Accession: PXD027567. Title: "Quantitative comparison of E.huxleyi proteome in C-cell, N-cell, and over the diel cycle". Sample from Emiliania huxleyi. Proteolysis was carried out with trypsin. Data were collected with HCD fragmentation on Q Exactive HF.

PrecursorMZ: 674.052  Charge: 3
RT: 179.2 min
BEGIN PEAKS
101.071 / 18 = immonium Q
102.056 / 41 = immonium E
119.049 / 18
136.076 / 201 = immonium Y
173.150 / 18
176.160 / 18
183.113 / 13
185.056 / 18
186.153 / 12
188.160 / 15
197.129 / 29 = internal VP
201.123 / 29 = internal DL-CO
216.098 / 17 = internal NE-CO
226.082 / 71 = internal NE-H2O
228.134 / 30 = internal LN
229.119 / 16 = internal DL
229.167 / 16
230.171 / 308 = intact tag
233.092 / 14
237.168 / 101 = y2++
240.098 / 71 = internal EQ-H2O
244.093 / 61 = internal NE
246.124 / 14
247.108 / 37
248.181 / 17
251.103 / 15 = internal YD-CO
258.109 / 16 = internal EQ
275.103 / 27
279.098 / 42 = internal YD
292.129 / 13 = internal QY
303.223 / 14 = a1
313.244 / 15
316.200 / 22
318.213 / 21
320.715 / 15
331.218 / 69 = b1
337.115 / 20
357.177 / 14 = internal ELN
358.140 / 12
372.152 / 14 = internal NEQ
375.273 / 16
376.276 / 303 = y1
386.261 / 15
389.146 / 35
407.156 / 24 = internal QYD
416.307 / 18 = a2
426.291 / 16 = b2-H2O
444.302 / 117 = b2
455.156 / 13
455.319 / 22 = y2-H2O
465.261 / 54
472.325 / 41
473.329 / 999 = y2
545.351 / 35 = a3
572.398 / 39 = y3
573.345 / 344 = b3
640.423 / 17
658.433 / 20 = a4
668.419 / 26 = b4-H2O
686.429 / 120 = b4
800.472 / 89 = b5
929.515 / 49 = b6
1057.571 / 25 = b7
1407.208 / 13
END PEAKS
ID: (tmt)-TLELNEQYDLVPK(tmt) [99%]
Molecular formula: C86[13C]8H152N18[15N]2O28
Theoretical neutral mass: 2019.1294 Da
Cleavages seen: 10 of 12
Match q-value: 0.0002
Measured neutral mass: 2019.134 Da
Order not shown by the fragments: Y8-L10